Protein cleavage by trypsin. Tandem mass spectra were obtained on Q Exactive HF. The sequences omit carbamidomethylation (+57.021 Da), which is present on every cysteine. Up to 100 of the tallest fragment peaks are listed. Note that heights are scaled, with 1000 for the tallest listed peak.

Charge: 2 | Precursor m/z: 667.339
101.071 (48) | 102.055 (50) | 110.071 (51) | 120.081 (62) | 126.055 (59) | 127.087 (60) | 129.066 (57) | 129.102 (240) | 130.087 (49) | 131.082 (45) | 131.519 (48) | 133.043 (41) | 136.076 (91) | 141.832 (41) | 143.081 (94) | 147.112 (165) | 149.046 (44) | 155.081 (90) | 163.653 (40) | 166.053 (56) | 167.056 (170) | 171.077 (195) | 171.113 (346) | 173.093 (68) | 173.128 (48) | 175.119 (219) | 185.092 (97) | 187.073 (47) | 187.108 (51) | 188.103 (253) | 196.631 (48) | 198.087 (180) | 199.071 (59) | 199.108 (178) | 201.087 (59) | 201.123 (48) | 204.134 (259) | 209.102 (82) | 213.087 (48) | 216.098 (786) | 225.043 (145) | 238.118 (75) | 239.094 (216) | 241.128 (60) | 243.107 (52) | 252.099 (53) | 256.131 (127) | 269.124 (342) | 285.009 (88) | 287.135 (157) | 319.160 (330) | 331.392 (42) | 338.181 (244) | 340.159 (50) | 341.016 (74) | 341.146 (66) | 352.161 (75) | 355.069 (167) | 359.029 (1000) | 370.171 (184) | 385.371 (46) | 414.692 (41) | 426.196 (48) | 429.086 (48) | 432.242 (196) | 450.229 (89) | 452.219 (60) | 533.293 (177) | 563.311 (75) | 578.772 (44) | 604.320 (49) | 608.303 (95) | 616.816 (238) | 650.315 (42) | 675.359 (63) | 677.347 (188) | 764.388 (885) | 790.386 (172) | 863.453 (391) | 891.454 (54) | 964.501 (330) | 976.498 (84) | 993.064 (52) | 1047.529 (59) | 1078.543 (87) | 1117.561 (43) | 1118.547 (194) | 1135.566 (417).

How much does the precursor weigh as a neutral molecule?
It comes to 1332.663 Da, via (m/z − 1.00728) × 2.

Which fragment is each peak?
ion	m/z
y7	764.388
y11	1135.566
y8	863.453
a2	171.113
int. PGN	269.124
y9	964.501
y12++	616.816
y1	175.119
y11-NH3	1118.547
y6	677.347
b4	370.171
b2	199.108
b3	256.131
y12-NH3++	608.303
y4	450.229
y10	1078.543
b3-H2O	238.118
b4-H2O	352.161
y5	563.311
y11-H2O	1117.561

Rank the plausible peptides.
- TPGNTVSNLSSTR 99%